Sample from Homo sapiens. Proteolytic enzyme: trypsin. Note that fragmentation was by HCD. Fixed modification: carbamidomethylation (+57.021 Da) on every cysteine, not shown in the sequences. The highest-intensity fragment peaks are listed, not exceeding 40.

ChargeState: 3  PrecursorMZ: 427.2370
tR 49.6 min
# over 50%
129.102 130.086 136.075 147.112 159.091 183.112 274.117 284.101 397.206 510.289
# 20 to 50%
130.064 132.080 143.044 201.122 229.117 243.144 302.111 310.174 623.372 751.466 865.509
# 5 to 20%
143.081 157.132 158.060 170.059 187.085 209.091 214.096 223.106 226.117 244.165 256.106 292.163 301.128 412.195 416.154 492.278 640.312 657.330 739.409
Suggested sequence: IDWNKILSYK
ID confidence: firm
Lower-ranked matches: none found
Modified residues: none
Calculated mass: 1278.6972 Da
Precursor error: -6.3 ppm
Intensity explained: 71%
Backbone bonds with an ion: 8 of 9
Stretches of unproven order: I1-D2
Assignments: y1 147.112 | y2 310.174 | y3 397.206 | y4 510.289 | y5 623.372 | y6 751.466 | y7 865.509 | b2 229.117 | b5 657.330 | y1-H2O 129.102 | y1-NH3 130.086 | y2-H2O 292.163 | y4-H2O 492.278 | a2 201.122 | int. NK 243.144 | int. DW-CO 274.117 | int. WN 301.128 | int. DW 302.111 | int. DWN 416.154 | immonium Y 136.075 | immonium W 159.091